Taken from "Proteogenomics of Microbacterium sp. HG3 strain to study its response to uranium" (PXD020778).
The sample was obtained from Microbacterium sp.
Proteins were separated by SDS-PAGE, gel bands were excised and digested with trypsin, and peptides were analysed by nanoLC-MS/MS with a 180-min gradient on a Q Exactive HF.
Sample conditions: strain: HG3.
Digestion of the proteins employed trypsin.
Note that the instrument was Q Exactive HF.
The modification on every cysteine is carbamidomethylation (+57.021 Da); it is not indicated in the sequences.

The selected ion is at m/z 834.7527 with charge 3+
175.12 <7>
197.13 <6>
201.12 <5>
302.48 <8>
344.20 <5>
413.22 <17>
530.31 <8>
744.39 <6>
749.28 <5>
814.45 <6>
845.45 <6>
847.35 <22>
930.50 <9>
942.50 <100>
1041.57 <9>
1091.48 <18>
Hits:
1. AGEDEVM[Oxidation]VPFVSAIVPTVDVQAGR, probability 90%
Modified residues: oxidation on M7
Molecular formula: C109H176N28O37S
Monoisotopic mass: 2501.2472 Da
Precursor error: -4.4 ppm
Matched intensity: 81%
Neutral mass: 2501.236 Da
Fragment assignments: 175.12 [y1], 197.13 [int VP], 201.12 [int TV], 344.20 [int VPF], 530.31 [y5], 744.39 [y7], 845.45 [y8], 847.35 [b8], 942.50 [y9], 1041.57 [y10], 1091.48 [b10]